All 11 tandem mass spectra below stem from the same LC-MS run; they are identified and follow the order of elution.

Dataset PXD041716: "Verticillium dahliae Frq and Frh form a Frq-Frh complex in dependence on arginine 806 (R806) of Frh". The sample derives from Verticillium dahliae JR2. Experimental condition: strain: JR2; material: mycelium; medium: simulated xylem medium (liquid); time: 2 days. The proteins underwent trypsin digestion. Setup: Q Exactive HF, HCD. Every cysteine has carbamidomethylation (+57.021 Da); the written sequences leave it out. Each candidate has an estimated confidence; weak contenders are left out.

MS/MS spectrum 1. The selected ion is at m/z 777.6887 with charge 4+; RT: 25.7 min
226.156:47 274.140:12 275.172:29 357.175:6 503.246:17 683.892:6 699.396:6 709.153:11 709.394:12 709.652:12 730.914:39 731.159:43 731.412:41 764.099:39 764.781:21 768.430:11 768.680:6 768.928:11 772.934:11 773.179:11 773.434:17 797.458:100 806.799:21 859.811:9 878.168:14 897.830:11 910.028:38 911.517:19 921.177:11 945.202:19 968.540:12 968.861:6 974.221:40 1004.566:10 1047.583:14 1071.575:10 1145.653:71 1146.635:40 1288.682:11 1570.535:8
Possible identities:
#1 SVSTTNVKPVSSTPKPVVARPVASSVNAAAGK with an M+1 precursor	good
Peak assignments: internal KP 226.16 | b3+ 274.14 | y3+ 275.17 | b4-H2O+ 357.18 | y15++ 699.40 | y29++++ 709.15 | y30++++ 730.91 | y30++++ iso1 731.16 | y30++++ iso2 731.41 | y24+++ 764.10 | b23+++ 768.43 | parent-H2O++++ 772.93 | parent-NH3++++ 773.18 | parent-NH3++++ iso1 773.43 | y17++ 797.46 | y25+++ 806.80 | y19++ 910.03 | y28+++ 911.52 | b28+++ 921.18 | y29+++ 945.20 | b30+++ 968.54 | y30+++ 974.22 | y22++ 1047.58 | y12+ 1071.58 | y24++ 1145.65 | b13+ 1288.68

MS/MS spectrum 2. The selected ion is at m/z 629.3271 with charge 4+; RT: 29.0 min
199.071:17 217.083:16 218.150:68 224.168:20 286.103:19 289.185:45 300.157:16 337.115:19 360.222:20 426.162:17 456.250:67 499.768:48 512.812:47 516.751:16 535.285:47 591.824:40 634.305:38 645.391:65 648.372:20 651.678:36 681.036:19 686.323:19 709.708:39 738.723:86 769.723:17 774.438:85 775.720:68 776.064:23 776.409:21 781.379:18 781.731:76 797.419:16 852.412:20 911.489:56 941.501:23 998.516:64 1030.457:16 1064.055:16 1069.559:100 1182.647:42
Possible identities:
#1 GIESSSASDKQQLIASHETALAAAK with an M+1 precursor	firm
Peak assignments: internal ES-H2O 199.07 | internal ES 217.08 | y2+ 218.15 | y3+ 289.19 | b3+ 300.16 | y4+ 360.22 | y9++ 456.25 | y10++ 499.77 | y11++ 535.29 | y12++ 591.82 | y7+ 645.39 | y13++ 648.37 | y19+++ 651.68 | y21+++ 709.71 | y22+++ 738.72 | y8+ 774.44 | y23+++ 781.73 | y9+ 911.49 | y18++ 941.50 | y10+ 998.52 | y21++ 1064.06 | y11+ 1069.56 | y12+ 1182.65

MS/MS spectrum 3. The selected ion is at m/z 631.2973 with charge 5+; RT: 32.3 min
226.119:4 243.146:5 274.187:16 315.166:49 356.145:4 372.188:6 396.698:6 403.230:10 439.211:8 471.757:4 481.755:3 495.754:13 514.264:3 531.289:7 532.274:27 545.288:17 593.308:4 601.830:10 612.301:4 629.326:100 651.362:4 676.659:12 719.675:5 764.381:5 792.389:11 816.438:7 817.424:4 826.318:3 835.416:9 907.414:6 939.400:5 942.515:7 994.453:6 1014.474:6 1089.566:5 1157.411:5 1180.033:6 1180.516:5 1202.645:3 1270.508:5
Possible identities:
#1 NKEPVHGDLVLVQHEGCDESDYPEEVR with an M+2 precursor	firm
Peak assignments: b2-NH3+ 226.12 | b2+ 243.15 | y2+ 274.19 | y5++ 315.17 | internal PEE 356.15 | b3+ 372.19 | y6++ 396.70 | y3+ 403.23 | b8++ 439.21 | b9++ 495.75 | y4-H2O+ 514.26 | y4+ 532.27 | b10++ 545.29 | b11++ 601.83 | y5-NH3+ 612.30 | y5+ 629.33 | b12++ 651.36 | b18+++ 676.66 | b19+++ 719.68 | y6+ 792.39 | y7+ 907.41 | y8+ 994.45 | b10+ 1089.57 | b21++ 1180.03 | b11+ 1202.65

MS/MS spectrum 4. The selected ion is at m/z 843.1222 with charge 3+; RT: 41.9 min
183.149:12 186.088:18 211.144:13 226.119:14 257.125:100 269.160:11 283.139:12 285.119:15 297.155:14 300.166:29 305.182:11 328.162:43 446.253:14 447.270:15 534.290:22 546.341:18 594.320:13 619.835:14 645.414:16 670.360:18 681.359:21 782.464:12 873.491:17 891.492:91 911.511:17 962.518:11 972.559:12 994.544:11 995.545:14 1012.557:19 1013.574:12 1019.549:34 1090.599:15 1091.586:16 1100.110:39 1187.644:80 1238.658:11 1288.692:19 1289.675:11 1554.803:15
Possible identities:
#1 AANAPIVHVVHETPAGAPLFTQGTK with an M+1 precursor	firm
Peak assignments: internal PI-CO 183.15 | internal AN 186.09 | internal PI 211.14 | internal PAG 226.12 | b3+ 257.13 | internal NAP 283.14 | internal PAGA 297.16 | a4+ 300.17 | y3+ 305.18 | b4+ 328.16 | y8++ 446.25 | internal PIVH 447.27 | y5+ 534.29 | internal PIVHV 546.34 | y12++ 594.32 | b12++ 619.84 | b13++ 670.36 | y6+ 681.36 | b9+ 873.49 | y8+ 891.49 | y9+ 962.52 | b10+ 972.56 | y10+ 1019.55 | y11+ 1090.60 | y21-NH3++ 1091.59 | y21++ 1100.11 | y12+ 1187.64 | b12+ 1238.66 | y13+ 1288.69 | y15+ 1554.80

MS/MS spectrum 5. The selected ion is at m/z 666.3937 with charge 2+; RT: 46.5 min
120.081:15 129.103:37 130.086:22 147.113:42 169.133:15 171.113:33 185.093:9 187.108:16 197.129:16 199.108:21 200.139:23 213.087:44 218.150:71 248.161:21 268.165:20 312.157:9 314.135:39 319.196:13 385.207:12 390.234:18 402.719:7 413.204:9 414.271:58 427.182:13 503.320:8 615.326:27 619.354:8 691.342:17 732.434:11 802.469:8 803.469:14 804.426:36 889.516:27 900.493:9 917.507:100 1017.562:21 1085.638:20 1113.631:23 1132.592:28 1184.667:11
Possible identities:
#1 RYLEELLPVAK with an M+1 precursor	firm
Peak assignments: y1-H2O+ 129.10 | y1-NH3+ 130.09 | y1+ 147.11 | internal PV-CO 169.13 | internal VA 171.11 | internal PV 197.13 | y2-H2O+ 200.14 | y2+ 218.15 | internal PVA 268.17 | b6++ 402.72 | y4+ 414.27 | b5+ 691.34 | b6+ 804.43 | a7+ 889.52 | b7+ 917.51 | a9+ 1085.64 | b9+ 1113.63 | b10+ 1184.67

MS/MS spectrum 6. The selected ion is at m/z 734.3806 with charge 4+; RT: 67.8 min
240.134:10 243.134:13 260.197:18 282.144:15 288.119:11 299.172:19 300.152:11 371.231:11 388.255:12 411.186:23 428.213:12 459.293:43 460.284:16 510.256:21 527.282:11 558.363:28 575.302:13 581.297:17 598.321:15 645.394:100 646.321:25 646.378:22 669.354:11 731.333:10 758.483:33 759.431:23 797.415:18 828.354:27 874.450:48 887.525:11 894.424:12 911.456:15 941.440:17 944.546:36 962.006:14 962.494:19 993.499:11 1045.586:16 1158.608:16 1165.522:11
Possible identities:
#1 QGLEVAAQNVFDKPN(+0.98)GAFTGEISVAQLK with an M+2 precursor	good
Peak assignments: internal LE 243.13 | y2+ 260.20 | b3-NH3+ 282.14 | internal TGE 288.12 | b3+ 299.17 | y3-NH3+ 371.23 | y3+ 388.26 | b4-NH3+ 411.19 | b4+ 428.21 | y4+ 459.29 | b5-NH3+ 510.26 | b5+ 527.28 | y5+ 558.36 | b6-NH3+ 581.30 | b6+ 598.32 | y6+ 645.39 | b7+ 669.35 | y7+ 758.48 | b8+ 797.42 | y8+ 887.53 | b9-NH3+ 894.42 | b9+ 911.46 | y9+ 944.55 | y18++ 962.01 | b10-NH3+ 993.50 | y10+ 1045.59

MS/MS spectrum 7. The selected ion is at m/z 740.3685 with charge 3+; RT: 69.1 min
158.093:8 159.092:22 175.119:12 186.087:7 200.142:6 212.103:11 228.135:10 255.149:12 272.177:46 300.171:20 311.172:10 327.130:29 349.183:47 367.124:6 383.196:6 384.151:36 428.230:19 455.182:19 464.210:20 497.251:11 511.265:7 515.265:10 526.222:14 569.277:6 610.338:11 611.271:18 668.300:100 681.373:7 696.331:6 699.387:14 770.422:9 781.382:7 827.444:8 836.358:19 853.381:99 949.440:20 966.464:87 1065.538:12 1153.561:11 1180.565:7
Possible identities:
#1 WIQSLAAGPNDVLNAGFDSSR with an M+1 precursor	firm
Peak assignments: y1-NH3+ 158.09 | imm(W) 159.09 | y1+ 175.12 | internal NA 186.09 | internal LN-CO 200.14 | internal PN 212.10 | internal LN 228.14 | a2+ 272.18 | b2+ 300.17 | internal PND 327.13 | y3+ 349.18 | internal GPND 384.15 | b3+ 428.23 | y4+ 464.21 | b4-H2O+ 497.25 | b4+ 515.27 | b5-H2O+ 610.34 | y6+ 668.30 | b6-H2O+ 681.37 | y13++ 696.33 | b6+ 699.39 | b7+ 770.42 | b8+ 827.44 | y8-NH3+ 836.36 | y8+ 853.38 | y9-NH3+ 949.44 | y9+ 966.46 | y10+ 1065.54 | b11+ 1153.56 | y11+ 1180.57

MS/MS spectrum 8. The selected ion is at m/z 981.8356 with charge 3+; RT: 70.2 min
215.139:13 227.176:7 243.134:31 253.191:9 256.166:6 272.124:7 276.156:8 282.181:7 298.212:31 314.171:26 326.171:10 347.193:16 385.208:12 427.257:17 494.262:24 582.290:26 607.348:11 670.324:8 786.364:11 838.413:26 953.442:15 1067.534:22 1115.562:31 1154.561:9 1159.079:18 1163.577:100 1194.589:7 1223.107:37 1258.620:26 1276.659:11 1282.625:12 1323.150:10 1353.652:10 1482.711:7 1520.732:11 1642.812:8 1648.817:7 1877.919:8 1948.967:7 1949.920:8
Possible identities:
#1 ALLEAGASPALANDKDEIPLDCALFAEK with an M+1 precursor	firm
Peak assignments: internal LE-CO 215.14 | internal LL 227.18 | internal LE 243.13 | internal ALA 256.17 | y2+ 276.16 | internal PAL 282.18 | b3+ 298.21 | internal LEA 314.17 | internal PLD 326.17 | y3+ 347.19 | b4+ 427.26 | y4+ 494.26 | y10++ 582.29 | y5+ 607.35 | internal PLDCAL 670.32 | y7+ 838.41 | y8+ 953.44 | y20++ 1115.56 | y21++ 1159.08 | y10+ 1163.58 | y22++ 1194.59 | y23++ 1223.11 | y24++ 1258.62 | y11+ 1276.66 | y25++ 1323.15 | y13+ 1520.73 | y14+ 1648.82 | y16+ 1877.92 | y17+ 1948.97

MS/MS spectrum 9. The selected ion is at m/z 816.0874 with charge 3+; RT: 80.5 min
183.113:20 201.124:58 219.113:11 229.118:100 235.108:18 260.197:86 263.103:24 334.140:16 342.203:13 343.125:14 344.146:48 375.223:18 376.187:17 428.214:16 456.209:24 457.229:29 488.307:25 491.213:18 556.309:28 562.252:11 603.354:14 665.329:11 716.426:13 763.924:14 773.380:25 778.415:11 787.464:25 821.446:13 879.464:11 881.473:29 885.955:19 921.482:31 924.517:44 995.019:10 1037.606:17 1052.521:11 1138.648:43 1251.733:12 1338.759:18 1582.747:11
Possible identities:
#1 IDLDFAEDSTSITLHALDIDIK with an M+1 precursor	firm
Peak assignments: a2+ 201.12 | internal FA 219.11 | b2+ 229.12 | internal DF-CO 235.11 | y2+ 260.20 | internal DF 263.10 | internal DFA 334.14 | b3+ 342.20 | internal DLD 344.15 | y3+ 375.22 | internal LDF 376.19 | b4+ 457.23 | y4+ 488.31 | internal DLDF 491.21 | y6+ 716.43 | y14++ 763.92 | y7+ 787.46 | y15++ 821.45 | y16++ 885.96 | y17++ 921.48 | y8+ 924.52 | y18++ 995.02 | y9+ 1037.61 | y19++ 1052.52 | y10+ 1138.65 | y11+ 1251.73 | y12+ 1338.76

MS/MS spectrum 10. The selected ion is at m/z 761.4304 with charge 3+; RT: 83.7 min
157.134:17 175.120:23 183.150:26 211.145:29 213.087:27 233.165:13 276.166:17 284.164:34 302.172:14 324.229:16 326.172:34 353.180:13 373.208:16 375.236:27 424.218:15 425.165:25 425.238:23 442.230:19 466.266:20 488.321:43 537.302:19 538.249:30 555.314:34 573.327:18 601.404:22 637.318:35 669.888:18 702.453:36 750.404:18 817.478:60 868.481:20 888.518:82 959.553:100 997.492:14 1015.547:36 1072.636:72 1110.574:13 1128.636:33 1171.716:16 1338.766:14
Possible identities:
#1 TSLASIPDPDLVLAADTIIVTR with an M+1 precursor	firm
Peak assignments: y1+ 175.12 | internal IP-CO 183.15 | internal IP 211.15 | internal PD 213.09 | y2+ 276.17 | b3-H2O+ 284.16 | b3+ 302.17 | internal IPD 326.17 | b4+ 373.21 | y3+ 375.24 | internal PDPD 425.17 | internal PDLV 425.24 | b5-H2O+ 442.23 | y4+ 488.32 | internal PDPDL 538.25 | b6-H2O+ 555.31 | b6+ 573.33 | y5+ 601.40 | internal PDPDLV 637.32 | y6+ 702.45 | y7+ 817.48 | y8+ 888.52 | y9+ 959.55 | b10+ 997.49 | y10+ 1072.64 | b11+ 1110.57 | y11+ 1171.72

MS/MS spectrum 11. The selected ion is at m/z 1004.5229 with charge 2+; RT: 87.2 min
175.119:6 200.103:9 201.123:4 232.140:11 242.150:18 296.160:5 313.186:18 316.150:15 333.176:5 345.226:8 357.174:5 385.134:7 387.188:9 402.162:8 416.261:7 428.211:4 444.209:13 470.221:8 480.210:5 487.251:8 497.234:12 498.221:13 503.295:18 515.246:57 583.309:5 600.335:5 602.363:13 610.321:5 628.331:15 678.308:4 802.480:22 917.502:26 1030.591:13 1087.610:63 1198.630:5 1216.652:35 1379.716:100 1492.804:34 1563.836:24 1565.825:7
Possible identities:
#1 SDIQAIYEGIDTVVSALGR with an M+1 precursor	firm
Peak assignments: y1+ 175.12 | internal QA 200.10 | internal TV 201.12 | y2+ 232.14 | internal IQ 242.15 | internal IQA 313.19 | b3+ 316.15 | y3+ 345.23 | internal DIQ 357.17 | internal GIDT 387.19 | y4+ 416.26 | internal DIQA 428.21 | b4+ 444.21 | a5+ 487.25 | b5-H2O+ 497.23 | b5-NH3+ 498.22 | y5+ 503.30 | b5+ 515.25 | a6+ 600.34 | y6+ 602.36 | b6-H2O+ 610.32 | b6+ 628.33 | y8+ 802.48 | y9+ 917.50 | y10+ 1030.59 | y11+ 1087.61 | y12+ 1216.65 | y13+ 1379.72 | y14+ 1492.80 | y15+ 1563.84